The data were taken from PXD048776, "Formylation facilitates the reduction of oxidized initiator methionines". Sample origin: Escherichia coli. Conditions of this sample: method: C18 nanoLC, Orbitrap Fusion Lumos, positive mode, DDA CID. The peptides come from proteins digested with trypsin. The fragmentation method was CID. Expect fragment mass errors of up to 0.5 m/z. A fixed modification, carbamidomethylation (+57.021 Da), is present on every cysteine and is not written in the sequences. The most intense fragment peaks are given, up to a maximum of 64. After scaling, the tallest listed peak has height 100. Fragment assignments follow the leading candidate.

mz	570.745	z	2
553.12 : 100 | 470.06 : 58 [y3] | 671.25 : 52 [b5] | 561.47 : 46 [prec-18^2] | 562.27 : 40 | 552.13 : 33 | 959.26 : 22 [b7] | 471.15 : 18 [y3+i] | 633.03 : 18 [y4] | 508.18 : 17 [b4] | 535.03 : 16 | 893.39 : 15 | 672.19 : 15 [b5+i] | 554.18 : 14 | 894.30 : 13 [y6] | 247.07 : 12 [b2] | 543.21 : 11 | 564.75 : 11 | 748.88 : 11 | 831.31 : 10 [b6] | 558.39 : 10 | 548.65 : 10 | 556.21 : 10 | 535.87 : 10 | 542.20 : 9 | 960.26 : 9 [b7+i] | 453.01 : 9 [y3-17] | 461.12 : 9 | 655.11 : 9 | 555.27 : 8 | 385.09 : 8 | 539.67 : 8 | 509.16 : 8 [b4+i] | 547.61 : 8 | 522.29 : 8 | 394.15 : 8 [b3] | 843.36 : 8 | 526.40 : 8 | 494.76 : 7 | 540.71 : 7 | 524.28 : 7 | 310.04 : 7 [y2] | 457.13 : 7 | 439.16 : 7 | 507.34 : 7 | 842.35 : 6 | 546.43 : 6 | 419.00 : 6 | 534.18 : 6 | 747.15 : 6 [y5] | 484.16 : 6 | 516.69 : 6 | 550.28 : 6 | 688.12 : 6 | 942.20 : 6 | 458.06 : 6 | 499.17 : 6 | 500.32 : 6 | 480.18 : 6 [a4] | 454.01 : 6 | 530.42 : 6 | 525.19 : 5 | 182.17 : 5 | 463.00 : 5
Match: VFFNYCQY
Confidence in the match: 0.99
Modified residues: only the fixed ones
Calculated mass: 1139.4746 Da
Explained intensity: 39%
Cleavages seen: 6 of 7
Organism: Escherichia coli
Neutral mass: 1139.475 Da